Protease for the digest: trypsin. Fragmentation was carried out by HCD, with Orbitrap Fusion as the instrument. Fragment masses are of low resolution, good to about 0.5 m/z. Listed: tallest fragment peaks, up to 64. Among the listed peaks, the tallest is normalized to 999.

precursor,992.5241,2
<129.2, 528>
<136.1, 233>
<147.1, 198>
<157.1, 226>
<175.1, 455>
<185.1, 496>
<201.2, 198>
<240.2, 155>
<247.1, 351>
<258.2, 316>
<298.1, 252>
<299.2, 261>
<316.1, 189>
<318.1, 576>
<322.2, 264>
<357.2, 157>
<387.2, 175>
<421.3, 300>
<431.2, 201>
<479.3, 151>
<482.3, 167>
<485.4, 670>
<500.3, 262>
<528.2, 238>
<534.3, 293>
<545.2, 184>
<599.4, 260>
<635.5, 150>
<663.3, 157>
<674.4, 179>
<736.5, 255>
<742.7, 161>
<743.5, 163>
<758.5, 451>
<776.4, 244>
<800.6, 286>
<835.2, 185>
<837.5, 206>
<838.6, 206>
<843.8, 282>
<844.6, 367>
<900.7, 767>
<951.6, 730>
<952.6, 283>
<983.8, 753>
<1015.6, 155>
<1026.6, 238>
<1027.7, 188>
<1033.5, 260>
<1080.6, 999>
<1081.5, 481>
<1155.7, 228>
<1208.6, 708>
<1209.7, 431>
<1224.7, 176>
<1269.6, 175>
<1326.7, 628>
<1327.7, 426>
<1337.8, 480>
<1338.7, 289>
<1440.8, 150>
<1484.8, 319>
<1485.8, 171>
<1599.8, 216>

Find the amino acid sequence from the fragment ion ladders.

For precursor m/z 992.5241 and charge 2+: neutral mass 1983.034 Da.

Series: y; read from: C-terminus; start: water plus a proton (19.018):
y1 175.1: +156.1 = R
y2 322.2: +147.1 = F
y3 421.3: +99.1 = V
y4 534.3: +113.0 = L/I
y5 635.5: +101.2 = T
y6 736.5: +101.0 = T
y7 837.5: +101.0 = T
y8 951.6: +114.1 = N
y9 1080.6: +129.0 = E
y10 1208.6: +128.0 = K/Q
y11 1337.8: +129.2 = E
y12 1484.8: +147.0 = F
y13 1599.8: +115.0 = D
From the end of the y ladder to the whole peptide (MH+): 384.2 = a gap that this step does not resolve

b series | from N-terminus | start H+ (1.007):
b2 185.1: +184.1 = possibly A + L/I, or P + S (order not shown)
b3 298.1: +113.0 = L/I
b5 500.3: +202.2 = possibly A + M, or C + V, or D + S, or T + T (order not shown)
b7 776.4: +276.1 = possibly E + F, or E + M(+15.99), or L/I + Y (order not shown)
b9 1033.5: +257.1 = possibly A + W, or E + K/Q, or R + T (order not shown)

The complement of y 1599.8 lies 87.1 from b 298.1: S

Putting the steps together: <184.1>LSDFE(K/Q)ENTTTLVFR. This is not a full sequence. I and L are not distinguished.

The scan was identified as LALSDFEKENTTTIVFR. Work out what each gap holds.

184.1: LA, 184.121 by calculation
Calculated mass 1983.031 Da; observed 1983.034 Da.

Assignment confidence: firm, 99%
Ion assignments: 157.1 = y1-H2O or a2 | 175.1 = y1 | 185.1 = b2 | 298.1 = b3 | 322.2 = y2 | 357.2 = a4 | 421.3 = y3 | 482.3 = b5-H2O | 500.3 = b5 | 534.3 = y4 | 635.5 = y5 | 736.5 = y6 | 758.5 = b7-H2O | 776.4 = b7 | 800.6 = y13++ | 837.5 = y7 | 900.7 = y15++ | 951.6 = y8 | 952.6 = y8 isotope | 983.8 = prec-H2O++ | 1015.6 = b9-H2O | 1033.5 = b9 | 1080.6 = y9 | 1081.5 = y9 isotope | 1208.6 = y10 | 1209.7 = y10 isotope | 1337.8 = y11 | 1338.7 = y11 isotope | 1484.8 = y12 | 1485.8 = y12 isotope | 1599.8 = y13